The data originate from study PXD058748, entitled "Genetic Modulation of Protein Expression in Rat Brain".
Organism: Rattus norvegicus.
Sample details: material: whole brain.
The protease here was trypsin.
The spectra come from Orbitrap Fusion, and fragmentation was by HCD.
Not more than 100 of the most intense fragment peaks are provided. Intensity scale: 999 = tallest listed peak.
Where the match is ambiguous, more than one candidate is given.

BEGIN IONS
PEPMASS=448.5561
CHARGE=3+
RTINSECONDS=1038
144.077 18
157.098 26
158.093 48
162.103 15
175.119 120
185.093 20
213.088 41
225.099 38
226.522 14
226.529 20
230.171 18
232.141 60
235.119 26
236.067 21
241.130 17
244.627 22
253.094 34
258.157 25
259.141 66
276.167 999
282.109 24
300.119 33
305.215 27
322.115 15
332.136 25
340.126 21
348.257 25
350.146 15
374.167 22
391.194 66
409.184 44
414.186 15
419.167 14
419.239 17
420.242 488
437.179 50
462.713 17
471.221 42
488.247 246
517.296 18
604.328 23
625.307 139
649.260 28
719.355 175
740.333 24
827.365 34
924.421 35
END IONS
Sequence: [TMTpro]-DPSDHPDTR
P(correct): 0.99
Mass error: +2.0 ppm
Explained intensity: 91%
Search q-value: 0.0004
Protein: UMP-CMP kinase 2, mitochondrial (Cmpk2, D3ZC63)
Residues: 135-143
Taxon: Rattus norvegicus
Stretches of unproven order: none
Fragment ions:
  276.167 y(2)
  420.242 b(1)
  488.247 y(4)
  719.355 b(4)
  625.307 y(5)
  175.119 y(1)
  391.194 y(3)
  259.141 y(2)-NH3
  437.179 internal-PSDH
  158.093 y(1)-NH3
  471.221 y(4)-NH3
  213.088 internal-PD
  225.099 internal-DH-CO
  924.421 y(8)
  253.094 internal-DH
  827.365 y(7)
  300.119 internal-PSD
  649.260 internal-PSDHPD
  305.215 whole tag
  157.098 internal-PS-CO
  235.119 internal-HP
  258.157 y(2)-H2O
  740.333 y(6)
  282.109 internal-PSD-H2O
  604.328 b(3)
  374.167 y(3)-NH3
  244.627 y(4)++
  340.126 internal-SDH
  185.093 internal-PS
  517.296 b(2)
  462.713 y(8)++
  414.186 y(7)++
  322.115 internal-SDH-H2O
  350.146 internal-DHP